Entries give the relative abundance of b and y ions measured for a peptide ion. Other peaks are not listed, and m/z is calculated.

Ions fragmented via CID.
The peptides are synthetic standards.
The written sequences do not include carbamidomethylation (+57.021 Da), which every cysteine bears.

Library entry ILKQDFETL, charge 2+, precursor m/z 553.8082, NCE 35
993.525   90 (y(8)) | 975.515   170 (b(8)) | 880.441   1000 (y(7)) | 874.467   590 (b(7)) | 752.346   130 (y(6)) | 745.424   220 (b(6)) |
624.288   30 (y(5)) | 598.356   200 (b(5)) | 509.261   100 (y(4)) | 497.266   70 (y(8)^2) | 488.261   860 (b(8)^2) | 483.329   70 (b(4)) |
437.737   50 (b(7)^2) | 362.192   80 (y(3)) | 355.270   40 (b(3)) | 242.168   20 (b(4)^2) | 233.150   410 (y(2)) | 227.175   220 (b(2))

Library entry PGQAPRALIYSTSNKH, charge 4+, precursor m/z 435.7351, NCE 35
904.536   110 (b(9)) | 836.390   33 (y(7)) | 792.928   66 (b(15)^2) | 791.452   132 (b(8)) | 729.397   44 (y(13)^2) | 693.878   55 (y(12)^2) |
678.368   22 (b(7)) | 673.326   165 (y(6)) | 671.859   11 (b(13)^2) | 628.343   22 (b(12)^2) | 586.294   198 (y(5)) | 577.819   99 (b(11)^2) |
567.301   55 (y(10)^2) | 548.294   923 (y(15)^3) | 534.303   494 (b(10)^2) | 531.783   66 (y(9)^2) | 529.286   209 (y(14)^3) | 528.955   143 (b(15)^3) |
485.247   264 (y(4)) | 475.241   66 (y(8)^2) | 462.921   33 (y(12)^3) | 452.772   1000 (b(9)^2) | 451.230   22 (b(5)) | 430.570   22 (y(11)^3) |
418.698   176 (y(7)^2) | 398.215   154 (y(3)) | 396.230   483 (b(8)^2) | 378.536   22 (y(10)^3) | 354.857   55 (y(9)^3) | 354.177   44 (b(4)) |
339.688   22 (b(7)^2) | 337.167   121 (y(6)^2) | 304.169   33 (b(6)^2) | 293.651   121 (y(5)^2) | 284.172   55 (y(2)) | 283.140   88 (b(3)) |
279.468   22 (y(7)^3) | 243.127   88 (y(4)^2) | 199.611   11 (y(3)^2) | 156.077   198 (y(1)) | 155.081   22 (b(2))

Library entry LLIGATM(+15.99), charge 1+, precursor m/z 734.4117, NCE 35
621.328   40 (y(6)) | 569.366   470 (b(6)) | 508.244   1000 (y(5)) | 468.318   310 (b(5)) | 397.281   20 (b(4)) | 395.159   360 (y(4)) |
340.259   10 (b(3)) | 338.138   90 (y(3)) | 267.101   230 (y(2))

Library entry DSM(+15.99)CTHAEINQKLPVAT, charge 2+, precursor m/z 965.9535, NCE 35
1544.683   312 (b(13)) | 1431.599   172 (b(12)) | 1421.775   31 (y(13)) | 1320.727   94 (y(12)) | 1303.504   312 (b(11)) | 1183.668   94 (y(11)) |
1175.446   172 (b(10)) | 1112.631   78 (y(10)) | 1061.403   422 (b(9)) | 983.588   47 (y(9)) | 948.319   406 (b(8)) | 908.440   297 (y(16)^2) |
906.424   1000 (b(16)^2) | 870.504   625 (y(8)) | 864.924   78 (y(15)^2) | 821.372   125 (b(14)^2) | 819.276   141 (b(7)) | 791.406   47 (y(14)^2) |
772.845   562 (b(13)^2) | 756.461   62 (y(7)) | 748.239   94 (b(6)) | 716.303   62 (b(12)^2) | 652.256   31 (b(11)^2) | 628.403   62 (y(6)) |
611.180   16 (b(5)) | 510.132   16 (b(4)) | 500.308   94 (y(5)) | 492.298   16 (y(9)^2) | 387.224   312 (y(4))

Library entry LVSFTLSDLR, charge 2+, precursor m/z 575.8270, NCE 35
1037.563   20 (y(9)) | 976.535   20 (b(9)) | 938.494   1000 (y(8)) | 863.451   40 (b(8)) | 851.462   130 (y(7)) | 748.424   30 (b(7)) |
704.394   250 (y(6)) | 661.392   110 (b(6)) | 603.346   190 (y(5)) | 548.308   120 (b(5)) | 519.285   20 (y(9)^2) | 490.262   300 (y(4)) |
469.751   50 (y(8)^2) | 447.260   40 (b(4)) | 426.235   10 (y(7)^2) | 403.230   100 (y(3)) | 300.192   60 (b(3)) | 288.203   50 (y(2)) |
213.160   170 (b(2)) | 175.119   10 (y(1))

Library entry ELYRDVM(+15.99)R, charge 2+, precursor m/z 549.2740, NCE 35
923.429   167 (b(7)) | 776.394   45 (b(6)) | 677.325   1000 (b(5)) | 562.298   30 (b(4)) | 536.250   136 (y(4)) | 484.753   485 (y(7)^2) |
428.211   15 (y(6)^2) | 421.223   682 (y(3)) | 322.154   45 (y(2)) | 175.119   91 (y(1))

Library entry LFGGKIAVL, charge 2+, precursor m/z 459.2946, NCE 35
804.498   50 (y(8)) | 786.487   260 (b(8)) | 687.419   60 (b(7)) | 657.429   1000 (y(7)) | 616.382   10 (b(6)) | 600.408   30 (y(6)) |
503.298   10 (b(5)) | 402.753   40 (y(8)^2) | 393.747   130 (b(8)^2) | 318.181   20 (b(3)) | 261.160   360 (b(2)) | 231.170   20 (y(2)) |
132.102   20 (y(1))

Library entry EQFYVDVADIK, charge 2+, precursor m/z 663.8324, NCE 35
1180.552   20 (b(10)) | 1069.556   360 (y(9)) | 1067.468   40 (b(9)) | 952.441   30 (b(8)) | 922.488   430 (y(8)) | 881.404   40 (b(7)) |
782.336   30 (b(6)) | 759.425   1000 (y(7)) | 599.311   100 (y(10)^2) | 568.240   60 (b(4)) | 545.329   270 (y(5)) | 535.282   240 (y(9)^2) |
461.748   10 (y(8)^2) | 446.261   340 (y(4)) | 405.177   40 (b(3)) | 375.224   170 (y(3)) | 260.197   170 (y(2)) | 258.108   70 (b(2))

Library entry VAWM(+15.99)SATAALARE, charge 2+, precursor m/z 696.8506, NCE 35
1222.589   60 (y(11)) | 1036.509   320 (y(10)) | 1018.503   330 (b(10)) | 905.419   20 (b(9)) | 889.474   730 (y(9)) | 834.381   220 (b(8)) |
802.442   350 (y(8)) | 763.344   70 (b(7)) | 731.405   690 (y(7)) | 662.297   260 (b(6)) | 647.316   100 (y(12)^2) | 630.357   510 (y(6)) |
623.324   50 (b(12)^2) | 611.798   1000 (y(11)^2) | 591.260   90 (b(5)) | 559.320   580 (y(5)) | 518.758   20 (y(10)^2) | 504.228   260 (b(4)) |
445.241   10 (y(9)^2) | 375.199   480 (y(3)) | 357.192   160 (b(3)) | 315.682   10 (y(6)^2) | 304.162   20 (y(2))

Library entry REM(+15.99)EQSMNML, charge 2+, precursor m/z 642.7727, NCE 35
1153.443   10 (b(9)) | 1022.403   150 (b(8)) | 908.360   160 (b(7)) | 777.320   70 (b(6)) | 723.316   20 (y(6)) | 690.288   120 (b(5)) |
595.258   60 (y(5)) | 577.225   1000 (b(9)^2) | 562.229   40 (b(4)) | 511.705   240 (b(8)^2) | 508.226   30 (y(4)) | 433.186   20 (b(3)) |
377.185   50 (y(3)) | 263.142   60 (y(2))

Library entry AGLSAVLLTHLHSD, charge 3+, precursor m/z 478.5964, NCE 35
822.410   10 (y(7)) | 709.326   20 (y(6)) | 681.872   290 (y(13)^2) | 653.362   710 (y(12)^2) | 650.872   10 (b(13)^2) | 612.372   10 (b(7)) |
608.279   20 (y(5)) | 607.356   20 (b(12)^2) | 596.820   1000 (y(11)^2) | 553.304   310 (y(10)^2) | 517.785   160 (y(9)^2) | 499.287   10 (b(6)) |
468.251   50 (y(8)^2) | 411.709   60 (y(7)^2) | 400.219   60 (b(5)) | 355.167   20 (y(6)^2) | 329.182   50 (b(4)) | 242.150   80 (b(3)) |
221.077   10 (y(2))

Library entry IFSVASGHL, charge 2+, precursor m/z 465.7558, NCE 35
817.420   50 (y(8)) | 799.410   30 (b(8)) | 670.352   1000 (y(7)) | 605.329   30 (b(6)) | 583.320   80 (y(6)) | 518.297   60 (b(5)) |
484.251   300 (y(5)) | 447.260   210 (b(4)) | 413.214   170 (y(4)) | 409.214   30 (y(8)^2) | 400.208   70 (b(8)^2) | 348.192   70 (b(3)) |
335.680   10 (y(7)^2) | 326.182   130 (y(3)) | 269.161   10 (y(2)) | 261.160   450 (b(2))

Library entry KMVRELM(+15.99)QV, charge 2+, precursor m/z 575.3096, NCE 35
1021.517   342 (y(8)) | 904.474   415 (b(7)) | 890.476   219 (y(7)) | 791.408   98 (y(6)) | 757.439   219 (b(6)) | 644.355   49 (b(5)) |
516.770   1000 (b(8)^2) | 515.312   98 (b(4)) | 511.262   98 (y(8)^2) | 506.264   24 (y(4)) | 452.741   73 (b(7)^2) | 393.180   98 (y(3)) |
359.211   98 (b(3)) | 260.143   24 (b(2)) | 246.145   73 (y(2))